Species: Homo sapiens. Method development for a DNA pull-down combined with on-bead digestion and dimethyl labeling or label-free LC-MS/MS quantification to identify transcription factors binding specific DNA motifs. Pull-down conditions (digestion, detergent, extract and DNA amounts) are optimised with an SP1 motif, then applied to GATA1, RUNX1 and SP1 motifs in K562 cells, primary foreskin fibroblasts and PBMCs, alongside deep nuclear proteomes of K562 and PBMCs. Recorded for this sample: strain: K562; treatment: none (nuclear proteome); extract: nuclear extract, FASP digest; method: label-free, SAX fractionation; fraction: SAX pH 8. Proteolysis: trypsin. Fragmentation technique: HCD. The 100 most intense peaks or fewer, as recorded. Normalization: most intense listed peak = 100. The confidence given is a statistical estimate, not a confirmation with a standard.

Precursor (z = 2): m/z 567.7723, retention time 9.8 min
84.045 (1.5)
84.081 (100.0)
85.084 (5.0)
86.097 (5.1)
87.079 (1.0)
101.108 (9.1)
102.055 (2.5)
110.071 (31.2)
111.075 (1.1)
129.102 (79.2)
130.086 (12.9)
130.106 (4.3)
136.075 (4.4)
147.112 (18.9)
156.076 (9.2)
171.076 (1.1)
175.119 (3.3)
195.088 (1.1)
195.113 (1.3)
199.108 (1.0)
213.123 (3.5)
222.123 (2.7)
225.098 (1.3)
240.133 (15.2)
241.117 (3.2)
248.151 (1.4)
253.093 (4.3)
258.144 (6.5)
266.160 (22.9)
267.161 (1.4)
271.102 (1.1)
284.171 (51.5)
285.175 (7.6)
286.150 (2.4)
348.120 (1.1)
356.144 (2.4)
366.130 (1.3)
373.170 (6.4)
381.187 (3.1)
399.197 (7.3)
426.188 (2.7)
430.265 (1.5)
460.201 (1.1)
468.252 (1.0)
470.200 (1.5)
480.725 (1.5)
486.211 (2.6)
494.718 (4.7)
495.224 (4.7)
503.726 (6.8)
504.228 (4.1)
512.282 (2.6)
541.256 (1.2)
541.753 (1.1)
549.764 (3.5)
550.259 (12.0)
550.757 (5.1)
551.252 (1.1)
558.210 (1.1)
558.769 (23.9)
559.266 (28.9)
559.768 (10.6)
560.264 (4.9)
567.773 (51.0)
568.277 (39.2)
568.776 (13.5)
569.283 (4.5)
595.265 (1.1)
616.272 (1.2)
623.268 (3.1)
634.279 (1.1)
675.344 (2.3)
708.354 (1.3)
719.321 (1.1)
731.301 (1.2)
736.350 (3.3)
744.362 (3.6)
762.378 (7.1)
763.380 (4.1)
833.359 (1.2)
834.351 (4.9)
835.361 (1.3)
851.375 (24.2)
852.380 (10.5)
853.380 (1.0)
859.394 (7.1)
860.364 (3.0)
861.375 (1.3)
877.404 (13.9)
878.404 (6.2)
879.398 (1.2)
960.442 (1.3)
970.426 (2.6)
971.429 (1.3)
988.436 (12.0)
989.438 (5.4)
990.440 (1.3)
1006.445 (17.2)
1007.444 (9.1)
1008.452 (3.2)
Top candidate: KEDSYIDHK [99%]
Modifications: none
Calculated mass: 1133.5353 Da
Matched intensity: 92%
Organism: Homo sapiens
Fragment annotation:
m/z 84.05: E-H2O immonium
m/z 84.08: K-NH3 immonium
m/z 85.08: K-NH3 immonium isotope
m/z 86.10: L/I immonium
m/z 101.11: a1
m/z 102.06: E immonium
m/z 110.07: H immonium
m/z 111.08: H immonium isotope
m/z 129.10: y1-H2O
m/z 130.09: y1-NH3
m/z 130.11: y1-H2O isotope
m/z 136.08: Y immonium
m/z 147.11: y1
m/z 225.10: internal DH-CO
m/z 240.13: b2-H2O
m/z 241.12: b2-NH3
m/z 253.09: internal DH
m/z 258.14: b2
m/z 266.16: y2-H2O
m/z 267.16: y2-H2O isotope
m/z 284.17: y2
m/z 285.18: y2 isotope
m/z 348.12: internal DSY-H2O
m/z 356.14: b3-NH3
m/z 366.13: internal DSY
m/z 373.17: b3
m/z 381.19: y3-H2O
m/z 399.20: y3
m/z 426.19: b7 2+
m/z 460.20: b4
m/z 486.21: b8-NH3 2+
m/z 494.72: b8 2+
m/z 495.22: b8 2+ isotope
m/z 503.73: y8 2+
m/z 504.23: y8 2+ isotope
m/z 512.28: y4
m/z 558.77: parent-H2O 2+
m/z 559.27: parent-NH3 2+
m/z 559.77: parent-NH3 2+ isotope
m/z 560.26: parent-NH3 2+ 2nd isotope
m/z 567.77: parent 2+
m/z 568.28: parent 2+ isotope
m/z 568.78: parent 2+ 2nd isotope
m/z 569.28: parent 2+ 3rd isotope
m/z 623.27: b5
m/z 675.34: y5
m/z 708.35: a6
m/z 719.32: b6-NH3
m/z 736.35: b6
m/z 744.36: y6-H2O
m/z 762.38: y6
m/z 763.38: y6 isotope
m/z 833.36: b7-H2O
m/z 834.35: b7-NH3
m/z 835.36: b7-NH3 isotope
m/z 851.38: b7
m/z 852.38: b7 isotope
m/z 853.38: b7 2nd isotope
m/z 859.39: y7-H2O
m/z 877.40: y7
m/z 878.40: y7 isotope
m/z 960.44: a8
m/z 970.43: b8-H2O
m/z 971.43: b8-H2O isotope
m/z 988.44: b8
m/z 989.44: b8 isotope
m/z 990.44: b8 2nd isotope
m/z 1006.45: y8
m/z 1007.44: y8 isotope
m/z 1008.45: y8 2nd isotope